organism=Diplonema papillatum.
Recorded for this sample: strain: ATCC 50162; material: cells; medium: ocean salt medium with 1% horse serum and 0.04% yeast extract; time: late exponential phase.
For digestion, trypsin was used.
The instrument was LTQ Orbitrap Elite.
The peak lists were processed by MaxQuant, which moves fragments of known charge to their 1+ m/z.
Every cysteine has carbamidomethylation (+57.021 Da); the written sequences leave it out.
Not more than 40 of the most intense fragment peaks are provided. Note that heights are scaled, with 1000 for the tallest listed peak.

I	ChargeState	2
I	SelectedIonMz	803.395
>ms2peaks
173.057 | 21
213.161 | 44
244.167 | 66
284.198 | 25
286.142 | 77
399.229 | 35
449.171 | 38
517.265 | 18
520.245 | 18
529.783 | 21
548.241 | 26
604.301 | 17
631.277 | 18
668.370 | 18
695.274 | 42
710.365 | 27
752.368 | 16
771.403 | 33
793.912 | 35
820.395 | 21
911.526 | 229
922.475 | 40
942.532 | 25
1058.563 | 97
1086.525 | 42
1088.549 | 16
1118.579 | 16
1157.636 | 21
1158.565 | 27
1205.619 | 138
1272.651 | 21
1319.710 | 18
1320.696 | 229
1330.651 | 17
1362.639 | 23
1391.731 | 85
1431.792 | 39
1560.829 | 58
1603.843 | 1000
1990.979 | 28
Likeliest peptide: GEFN[Deamidated]VM[Oxidation]PGTGLEIPK
Match probability: 0.90
Molecular formula: C71H112N16O24S
Theoretical neutral mass: 1604.7756 Da
Cleavages seen: 6 of 14
Order taken from the database: G1-E2, P7-I13, P14-K15
Annotation: 244.167 -> y(2), 911.526 -> y(9), 1058.563 -> y(10), 529.783 -> y(10)++, 1157.636 -> y(11), 1272.651 -> y(12), 710.365 -> y(13)++, 449.171 -> b(4), 548.241 -> b(5), 695.274 -> b(6), 1362.639 -> b(13), 399.229 -> y(8)-NH3++, 631.277 -> b(6)-CH4SO, 520.245 -> a(5), 771.403 -> parent-CH4SO++